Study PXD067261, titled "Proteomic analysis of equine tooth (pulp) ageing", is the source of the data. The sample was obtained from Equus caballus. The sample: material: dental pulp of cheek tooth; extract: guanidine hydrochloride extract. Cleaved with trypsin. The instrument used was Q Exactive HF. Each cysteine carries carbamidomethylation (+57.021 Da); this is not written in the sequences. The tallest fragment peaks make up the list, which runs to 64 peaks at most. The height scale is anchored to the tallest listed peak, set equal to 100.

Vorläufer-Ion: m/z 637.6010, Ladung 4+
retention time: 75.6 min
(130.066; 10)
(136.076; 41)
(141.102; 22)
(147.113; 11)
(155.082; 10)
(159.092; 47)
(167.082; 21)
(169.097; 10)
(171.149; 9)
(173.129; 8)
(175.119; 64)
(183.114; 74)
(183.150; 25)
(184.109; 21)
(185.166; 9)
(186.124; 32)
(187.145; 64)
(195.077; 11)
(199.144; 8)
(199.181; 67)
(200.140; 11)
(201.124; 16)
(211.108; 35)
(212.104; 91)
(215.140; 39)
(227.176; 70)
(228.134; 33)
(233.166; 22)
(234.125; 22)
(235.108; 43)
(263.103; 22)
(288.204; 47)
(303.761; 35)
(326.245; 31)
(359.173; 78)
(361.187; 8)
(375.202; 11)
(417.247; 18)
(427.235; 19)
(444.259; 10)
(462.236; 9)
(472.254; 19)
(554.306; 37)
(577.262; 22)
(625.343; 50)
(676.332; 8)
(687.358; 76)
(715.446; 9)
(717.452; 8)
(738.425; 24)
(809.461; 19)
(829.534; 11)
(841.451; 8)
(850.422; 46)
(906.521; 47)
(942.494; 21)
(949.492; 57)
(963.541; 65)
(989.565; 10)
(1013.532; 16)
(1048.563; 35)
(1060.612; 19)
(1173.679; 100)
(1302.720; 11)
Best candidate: LNPNFLVDFGKEPLGPALAHEIR, 99%
Precursor error: +4.1 ppm | Share of listed intensity explained: 35% | Cleavages seen: 12 of 22 | Source protein: Methanethiol oxidase (SELENBP1, F7CI32) | Neutral mass: 2546.375 Da | Residues whose order the peaks leave open: L1-N2, P3-K11, P13-L14
Ion assignments: 175.12 -> y1, 200.14 -> a2, 211.11 -> b2-17, 228.13 -> b2, 288.20 -> y2, 359.17 -> internal PNF, 375.20 -> internal NFL, 417.25 -> y3, 462.24 -> internal FGKE, 472.25 -> internal PNFL, 554.31 -> y4, 625.34 -> y5, 738.43 -> y6, 809.46 -> y7, 906.52 -> y8, 963.54 -> y9, 1173.68 -> y11, 1302.72 -> y12